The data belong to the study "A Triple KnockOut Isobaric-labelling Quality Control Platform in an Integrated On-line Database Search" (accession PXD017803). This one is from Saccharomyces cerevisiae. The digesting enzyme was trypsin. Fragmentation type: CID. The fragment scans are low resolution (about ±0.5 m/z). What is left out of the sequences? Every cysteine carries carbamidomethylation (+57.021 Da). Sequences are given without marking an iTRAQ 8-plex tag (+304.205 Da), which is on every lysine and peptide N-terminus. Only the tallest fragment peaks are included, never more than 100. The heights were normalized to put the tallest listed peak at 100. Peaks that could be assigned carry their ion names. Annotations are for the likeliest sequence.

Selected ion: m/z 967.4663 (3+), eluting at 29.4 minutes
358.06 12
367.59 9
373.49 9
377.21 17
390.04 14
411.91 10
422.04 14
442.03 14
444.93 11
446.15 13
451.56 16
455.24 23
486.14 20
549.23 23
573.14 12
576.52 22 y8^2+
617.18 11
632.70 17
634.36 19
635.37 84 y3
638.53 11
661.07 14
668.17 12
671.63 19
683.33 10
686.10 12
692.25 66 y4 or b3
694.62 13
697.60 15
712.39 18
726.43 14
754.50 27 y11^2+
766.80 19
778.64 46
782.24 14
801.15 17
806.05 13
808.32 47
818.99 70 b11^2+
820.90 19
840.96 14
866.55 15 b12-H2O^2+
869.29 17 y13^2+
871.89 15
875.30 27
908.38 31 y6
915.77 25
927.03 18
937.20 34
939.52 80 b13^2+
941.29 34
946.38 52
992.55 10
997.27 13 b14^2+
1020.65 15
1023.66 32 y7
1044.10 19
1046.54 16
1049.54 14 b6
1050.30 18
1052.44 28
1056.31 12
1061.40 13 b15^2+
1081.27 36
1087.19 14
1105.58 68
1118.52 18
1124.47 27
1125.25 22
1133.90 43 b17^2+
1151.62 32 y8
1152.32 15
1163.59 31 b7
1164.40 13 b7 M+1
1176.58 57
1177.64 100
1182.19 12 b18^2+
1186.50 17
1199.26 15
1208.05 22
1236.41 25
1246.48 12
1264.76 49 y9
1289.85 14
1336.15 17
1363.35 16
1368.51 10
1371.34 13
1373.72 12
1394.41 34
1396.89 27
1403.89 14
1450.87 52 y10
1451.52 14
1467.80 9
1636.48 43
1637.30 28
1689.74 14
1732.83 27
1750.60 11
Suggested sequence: SWNDELNDDGWIQDESGPSK
Confidence: 99%
Mods: only the fixed ones | Chemical formula: C111[13C]14H186N32[15N]2O45 | Theoretical neutral mass: 2899.3722 Da | Error: +1.7 ppm | Bonds covered: 11 of 19 | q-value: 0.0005 | Organism: Saccharomyces cerevisiae | Measured neutral mass: 2899.377 Da | Order taken from the database: S1-L6, S16-G17, S19-K20